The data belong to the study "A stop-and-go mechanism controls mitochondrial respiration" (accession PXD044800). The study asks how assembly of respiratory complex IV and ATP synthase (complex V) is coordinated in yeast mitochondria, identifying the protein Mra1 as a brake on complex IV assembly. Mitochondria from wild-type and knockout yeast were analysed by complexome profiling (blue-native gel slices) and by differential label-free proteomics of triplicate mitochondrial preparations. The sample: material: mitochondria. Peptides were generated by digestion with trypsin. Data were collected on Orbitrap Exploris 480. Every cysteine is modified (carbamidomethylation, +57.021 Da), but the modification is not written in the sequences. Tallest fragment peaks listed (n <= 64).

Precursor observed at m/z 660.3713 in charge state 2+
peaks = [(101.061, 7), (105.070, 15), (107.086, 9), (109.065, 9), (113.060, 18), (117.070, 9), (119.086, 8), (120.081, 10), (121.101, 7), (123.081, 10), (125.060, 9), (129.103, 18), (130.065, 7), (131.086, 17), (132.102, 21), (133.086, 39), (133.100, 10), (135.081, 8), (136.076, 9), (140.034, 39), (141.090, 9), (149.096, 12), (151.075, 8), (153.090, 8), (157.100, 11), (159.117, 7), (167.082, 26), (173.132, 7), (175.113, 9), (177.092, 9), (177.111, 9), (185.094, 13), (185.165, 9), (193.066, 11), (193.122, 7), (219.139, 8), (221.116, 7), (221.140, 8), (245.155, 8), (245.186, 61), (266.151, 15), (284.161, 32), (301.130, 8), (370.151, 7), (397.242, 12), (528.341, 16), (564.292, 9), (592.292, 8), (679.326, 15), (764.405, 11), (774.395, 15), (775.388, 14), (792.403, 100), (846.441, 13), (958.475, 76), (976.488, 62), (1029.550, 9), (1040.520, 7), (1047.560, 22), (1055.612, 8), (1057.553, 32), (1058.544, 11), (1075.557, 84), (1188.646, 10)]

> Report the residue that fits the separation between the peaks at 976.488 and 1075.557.
Observed difference: 99.069. Matching residue: valine (V). Residue mass: 99.068.

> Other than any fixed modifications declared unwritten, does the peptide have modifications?
No.

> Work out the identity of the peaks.
132.102 [y(1)]; 136.076 [immonium Y]; 167.082 [PS-H2O internal]; 185.094 [PS internal]; 245.186 [y(2)]; 266.151 [PSV-H2O internal]; 284.161 [PSV internal]; 301.130 [NW internal]; 397.242 [LPSV internal]; 528.341 [y(5)]; 564.292 [a(4)]; 592.292 [b(4)]; 679.326 [b(5)]; 764.405 [a(6)]; 774.395 [b(6)-H2O]; 775.388 [b(6)-NH3]; 792.403 [b(6)]; 958.475 [b(8)-H2O]; 976.488 [b(8)]; 1047.560 [a(9)]; 1057.553 [b(9)-H2O]; 1058.544 [b(9)-NH3]; 1075.557 [b(9)]; 1188.646 [b(10)]

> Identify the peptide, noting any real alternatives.
KYNWSLPSVLL, probability 99%

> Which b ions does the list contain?
b4, b5, b6, b8, b9 and b10.

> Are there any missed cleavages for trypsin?
1, C-terminal to K1.